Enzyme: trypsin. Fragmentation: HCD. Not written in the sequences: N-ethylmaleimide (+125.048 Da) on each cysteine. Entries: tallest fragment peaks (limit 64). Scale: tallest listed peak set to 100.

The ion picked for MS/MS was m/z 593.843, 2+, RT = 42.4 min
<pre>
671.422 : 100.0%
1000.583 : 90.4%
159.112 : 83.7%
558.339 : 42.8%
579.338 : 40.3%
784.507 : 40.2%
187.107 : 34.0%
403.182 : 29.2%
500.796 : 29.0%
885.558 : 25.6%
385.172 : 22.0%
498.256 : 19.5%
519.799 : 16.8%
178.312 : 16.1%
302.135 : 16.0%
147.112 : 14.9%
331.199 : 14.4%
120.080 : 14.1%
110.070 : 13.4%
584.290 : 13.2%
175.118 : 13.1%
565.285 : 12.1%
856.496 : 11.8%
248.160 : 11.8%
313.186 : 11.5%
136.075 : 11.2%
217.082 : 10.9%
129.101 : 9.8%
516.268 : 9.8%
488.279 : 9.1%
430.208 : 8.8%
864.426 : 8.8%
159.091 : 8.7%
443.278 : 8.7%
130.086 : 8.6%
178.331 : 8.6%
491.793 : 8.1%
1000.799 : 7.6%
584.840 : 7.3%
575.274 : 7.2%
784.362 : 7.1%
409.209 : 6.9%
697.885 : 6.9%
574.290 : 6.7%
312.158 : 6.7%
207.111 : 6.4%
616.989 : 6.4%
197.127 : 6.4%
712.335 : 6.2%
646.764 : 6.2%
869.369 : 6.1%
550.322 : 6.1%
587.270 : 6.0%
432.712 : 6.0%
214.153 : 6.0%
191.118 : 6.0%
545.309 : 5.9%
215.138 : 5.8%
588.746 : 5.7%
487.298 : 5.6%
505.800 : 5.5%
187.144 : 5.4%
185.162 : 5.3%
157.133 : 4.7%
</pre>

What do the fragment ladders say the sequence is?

The precursor sits at m/z 593.843 with charge 2+, so the neutral mass is 1185.671 Da.

y ladder from the C-terminus, baseline water + proton = 19.018:
y1 147.112: +128.094 = K
y3 331.199: +184.087 = a gap, perhaps P + S
y4 487.298: +156.099 = R
y5 558.339: +71.041 = A
y6 671.422: +113.083 = L/I
y7 784.507: +113.085 = L/I
y8 885.558: +101.051 = T
y9 1000.583: +115.025 = D
Delta mass, final y ion to intact peptide (MH+): 186.10 = a gap, perhaps W, or S + V

b series | from N-terminus | start H+ (1.007):
b2 187.107: +186.100 = a gap, perhaps S + V
b3 302.135: +115.028 = D
b4 403.182: +101.047 = T
b5 516.268: +113.086 = L/I
b? 856.496: +340.228 = a gap (residues unknown)
Remainder from the last b ion to MH+ minus water: 312.17 = a gap (residues unknown)

Putting the steps together: [gap 186.100]DTLLAR[gap 184.087]K. This is not a full sequence. Mass does not tell L from I, so L stands for either.

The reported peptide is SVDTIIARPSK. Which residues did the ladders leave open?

- SV: calculated 186.100, observed 186.100
- PS: calculated 184.085, observed 184.087
Total: 1185.672 Da calculated, 1185.671 Da from the precursor.

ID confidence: near certain
Assigned peaks:
y1-H2O: 129.101
y1-NH3: 130.086
y1: 147.112
a2: 159.112
b2: 187.107
int TI-CO: 187.144
int TI-H2O: 197.127
int TI: 215.138
int DT: 217.082
b3: 302.135
y3-H2O: 313.186
y3: 331.199
b4-H2O: 385.172
b4: 403.182
y8++: 443.278
y4: 487.298
y9-H2O++: 491.793
b5-H2O: 498.256
y9++: 500.796
b5: 516.268
y10++: 550.322
y5: 558.339
prec-H2O++: 584.840
y6: 671.422
y7: 784.507
b8: 856.496
y8: 885.558
y9: 1000.583